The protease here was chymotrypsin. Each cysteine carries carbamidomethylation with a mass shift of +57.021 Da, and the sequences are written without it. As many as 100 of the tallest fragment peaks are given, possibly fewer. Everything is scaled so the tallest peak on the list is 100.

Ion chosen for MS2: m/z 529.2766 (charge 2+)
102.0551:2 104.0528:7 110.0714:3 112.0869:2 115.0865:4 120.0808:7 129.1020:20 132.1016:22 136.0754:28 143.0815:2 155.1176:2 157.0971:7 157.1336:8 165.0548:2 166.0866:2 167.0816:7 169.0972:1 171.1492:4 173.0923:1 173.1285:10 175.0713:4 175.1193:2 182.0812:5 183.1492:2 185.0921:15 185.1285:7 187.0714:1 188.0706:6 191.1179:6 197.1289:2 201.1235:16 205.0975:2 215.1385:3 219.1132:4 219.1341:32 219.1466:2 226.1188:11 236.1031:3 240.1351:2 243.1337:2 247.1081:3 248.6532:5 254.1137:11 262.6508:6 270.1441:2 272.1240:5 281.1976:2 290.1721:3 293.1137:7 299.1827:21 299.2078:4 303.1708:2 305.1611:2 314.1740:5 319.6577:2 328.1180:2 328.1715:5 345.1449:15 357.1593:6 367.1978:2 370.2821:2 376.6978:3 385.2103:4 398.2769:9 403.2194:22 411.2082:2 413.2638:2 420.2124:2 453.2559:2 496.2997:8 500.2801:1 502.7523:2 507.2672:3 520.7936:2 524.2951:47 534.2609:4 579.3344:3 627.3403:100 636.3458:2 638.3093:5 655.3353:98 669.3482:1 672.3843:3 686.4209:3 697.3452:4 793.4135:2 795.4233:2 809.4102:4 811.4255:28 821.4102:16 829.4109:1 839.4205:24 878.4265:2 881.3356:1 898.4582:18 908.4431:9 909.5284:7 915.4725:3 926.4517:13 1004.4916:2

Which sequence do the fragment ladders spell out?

The precursor has m/z 529.2766 and charge 2+, which gives a neutral mass of 1056.539 Da.

From the C-terminus, the y series, with water plus one proton (19.018) as its origin:
y1 132.1016: +113.0838 = L/I
y2 219.1341: +87.0325 = S
y4 403.2194: +184.0853 = a gap that may be P + S (this step gives no order)
y5 534.2609: +131.0415 = M
y ion 915.4725: +381.2116 = an unassigned stretch
MH+ minus the last y ion: 142.07 = a mass that would fit A + A

b ions, from the N-terminus, starting at a proton (1.007):
b2 143.0815: +142.0742 = a mass that would fit A + A
b3 299.1827: +156.1012 = R
b5 524.2951: +225.1124 = a gap that may be P + Q (this step gives no order)
b6 655.3353: +131.0402 = M
b8 839.4205: +184.0852 = a gap that may be P + S (this step gives no order)
b9 926.4517: +87.0312 = S
How far from the last b ion to MH+ minus water? 113.08 = L/I

That gives {142.0742}R{225.1124}M{184.0852}SL; these steps do not settle the rest. Read L as L or I.

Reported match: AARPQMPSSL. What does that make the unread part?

142.0742 Da is AA, whose residues add up to 142.074.
225.1124 Da is PQ, whose residues add up to 225.111.
184.0852 Da is PS, whose residues add up to 184.085.
Calculated mass 1056.539 Da; observed 1056.539 Da.

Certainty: 99%
Peak labels: 104.05: imm M; 112.09: imm R-NH3; 115.09: a2; 132.10: y1; 143.08: b2; 157.10: int. PS-CO; 167.08: int. PS-H2O; 175.07: int. SS; 185.09: int. PS; 201.12: y2-H2O; 219.13: y2; 226.12: int. PQ; 254.11: int. PSS-H2O; 262.65: b5++; 272.12: int. PSS; 299.18: b3; 319.66: b6-NH3++; 328.17: b6++; 357.16: int. PQM; 376.70: b7++; 385.21: y4-H2O; 403.22: y4; 411.21: b8-H2O++; 420.21: b8++; 453.26: int. ARPQ; 496.30: a5; 507.27: b5-NH3; 524.30: b5; 534.26: y5; 627.34: a6; 638.31: b6-NH3; 655.34: b6; 811.43: a8; 821.41: b8-H2O; 839.42: b8; 898.46: a9; 908.44: b9-H2O; 915.47: y8; 926.45: b9